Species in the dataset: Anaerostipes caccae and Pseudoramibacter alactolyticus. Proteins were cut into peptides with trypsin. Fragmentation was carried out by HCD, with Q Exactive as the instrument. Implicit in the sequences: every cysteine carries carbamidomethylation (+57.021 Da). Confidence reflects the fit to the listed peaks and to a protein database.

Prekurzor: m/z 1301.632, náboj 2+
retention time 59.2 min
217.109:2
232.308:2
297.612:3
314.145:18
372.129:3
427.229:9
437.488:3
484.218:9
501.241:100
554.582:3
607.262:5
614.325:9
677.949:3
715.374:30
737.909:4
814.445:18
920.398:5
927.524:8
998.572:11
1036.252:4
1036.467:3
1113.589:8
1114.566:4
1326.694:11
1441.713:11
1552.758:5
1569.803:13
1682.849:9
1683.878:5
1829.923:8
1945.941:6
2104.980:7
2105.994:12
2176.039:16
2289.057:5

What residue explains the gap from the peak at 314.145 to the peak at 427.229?
The distance between the peaks is 113.084, which fits the residue mass of leucine or isoleucine (L/I), 113.084.

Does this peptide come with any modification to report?
No, nothing to report.

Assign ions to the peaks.
  501.241 y4
  614.325 y5
  715.374 y6
  814.445 y7
  927.524 y8
  998.572 y9
  1113.589 y10
  1326.694 y12
  1441.713 y13
  1569.803 y14
  1682.849 y15
  1829.923 y16
  2104.980 y18
  2176.039 y19
  314.145 b3
  427.229 b4
  920.398 b8
  484.218 y4-NH3
  1552.758 y14-NH3
  2105.994 y18 isotope

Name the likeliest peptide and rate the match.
{"NAQIACDFLQDNVDALVTIPNDR": 0.99}